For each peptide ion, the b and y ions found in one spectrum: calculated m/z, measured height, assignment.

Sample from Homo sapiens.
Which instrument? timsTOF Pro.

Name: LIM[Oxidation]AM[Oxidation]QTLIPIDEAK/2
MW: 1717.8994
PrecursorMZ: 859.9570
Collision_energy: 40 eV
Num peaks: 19
218.1499 9 y2
227.1754 10 b2
347.1925 15 y3
374.2108 23 b3
445.2479 3 b4
462.2195 37 y4
575.3035 7 y5
592.2833 20 b5
672.3563 100 y6
720.3419 17 b6
785.4404 13 y7
821.3896 22 b7
898.5244 3 y8
934.4736 23 b8
999.5721 11 y9
1047.5577 3 b9
1127.6306 12 y10
1144.6105 22 b10
1274.6660 8 y11

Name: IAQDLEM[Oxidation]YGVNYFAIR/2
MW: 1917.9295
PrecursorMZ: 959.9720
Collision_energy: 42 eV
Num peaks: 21
288.2030 45 y2
313.1870 32 b3
359.2401 64 y3
428.2140 42 b4
506.3085 63 y4
541.2980 96 b5
669.3719 95 y5
670.3406 64 b6
783.4148 53 y6
817.3760 64 b7
882.4832 46 y7
939.5047 100 y8
980.4393 31 b8
1037.4608 40 b9
1102.5680 38 y9
1136.5293 10 b10
1249.6034 39 y10
1250.5721 54 b11
1378.6460 72 y11
1491.7301 11 y12
1606.7570 51 y13

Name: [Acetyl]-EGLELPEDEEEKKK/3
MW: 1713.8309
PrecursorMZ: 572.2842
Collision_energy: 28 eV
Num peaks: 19
229.0819 7 b2
275.2078 17 y2
342.1660 17 b3
403.3027 7 y3
471.2086 16 b4
517.7537 36 y8^2
532.3453 7 y4
566.2800 100 y9^2
584.2926 19 b5
622.8221 27 y10^2
661.3879 14 y5
687.3434 17 y11^2
743.8854 17 y12^2
772.3961 17 y13^2
790.4305 7 y6
905.4575 8 y7
1034.5000 8 y8
1131.5529 7 y9
1244.6368 3 y10

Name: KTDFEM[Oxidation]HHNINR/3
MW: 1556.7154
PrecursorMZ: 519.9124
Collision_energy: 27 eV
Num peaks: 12
327.1775 86 y5^2
402.2459 52 y3
469.2247 76 y7^2
516.2889 73 y4
533.7460 100 y8^2
607.2802 32 y9^2
653.3478 53 y5
664.7936 46 y10^2
715.3175 74 y11^2
790.4067 9 y6
905.3822 38 b7
937.4421 9 y7